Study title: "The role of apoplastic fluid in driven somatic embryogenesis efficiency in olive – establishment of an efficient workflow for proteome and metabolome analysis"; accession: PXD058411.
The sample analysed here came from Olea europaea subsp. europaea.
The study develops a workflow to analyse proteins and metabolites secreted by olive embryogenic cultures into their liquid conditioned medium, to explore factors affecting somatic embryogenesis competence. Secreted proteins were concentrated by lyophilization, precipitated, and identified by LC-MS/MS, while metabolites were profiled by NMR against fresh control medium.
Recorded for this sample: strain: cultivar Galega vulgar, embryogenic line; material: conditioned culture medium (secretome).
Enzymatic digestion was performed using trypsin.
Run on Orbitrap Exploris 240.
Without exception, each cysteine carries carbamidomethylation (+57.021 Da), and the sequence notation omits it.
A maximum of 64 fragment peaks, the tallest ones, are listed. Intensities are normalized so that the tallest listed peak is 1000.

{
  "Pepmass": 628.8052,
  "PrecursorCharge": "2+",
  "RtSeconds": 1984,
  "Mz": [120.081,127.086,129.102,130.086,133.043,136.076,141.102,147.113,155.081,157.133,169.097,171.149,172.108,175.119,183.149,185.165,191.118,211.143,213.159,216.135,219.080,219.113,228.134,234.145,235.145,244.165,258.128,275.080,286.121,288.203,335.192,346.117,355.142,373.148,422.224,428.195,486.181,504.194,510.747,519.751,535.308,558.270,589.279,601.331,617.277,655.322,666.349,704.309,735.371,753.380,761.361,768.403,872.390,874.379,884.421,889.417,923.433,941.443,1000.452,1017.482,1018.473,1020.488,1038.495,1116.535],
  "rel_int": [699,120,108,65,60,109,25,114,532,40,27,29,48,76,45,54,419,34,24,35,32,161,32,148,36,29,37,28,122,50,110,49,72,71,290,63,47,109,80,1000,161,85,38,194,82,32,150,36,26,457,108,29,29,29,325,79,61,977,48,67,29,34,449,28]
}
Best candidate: FAPGMSMISTSK (high, 99%)
Modified residues: none
Elemental formula: C54H89N13O17S2
Error: +1.4 ppm
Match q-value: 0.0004
From protein: MLP 423 (OLEA9_A002872, A0A8S0QX97)
Protein positions: 60-71
Taxon: Olea europaea
Assignments: Imm-F at 120.081; internal PG-CO at 127.086; y1-H2O at 129.102; y1-NH3 at 130.086; internal AP-CO at 141.102; y1 at 147.113; internal PG at 155.081; internal AP at 169.097; a2 at 191.118; y2-H2O at 216.135; internal MS at 219.080; b2 at 219.113; y2 at 234.145; internal PGM at 286.121; y3 at 335.192; y4 at 422.224; internal PGMSM at 504.194; y10-H2O++ at 510.747; y10++ at 519.751; y5 at 535.308; internal PGMSMI at 617.277; y6 at 666.349; y7-H2O at 735.371; y7 at 753.380; y8 at 884.421; y9-H2O at 923.433; y9 at 941.443; y10-H2O at 1020.488; y10 at 1038.495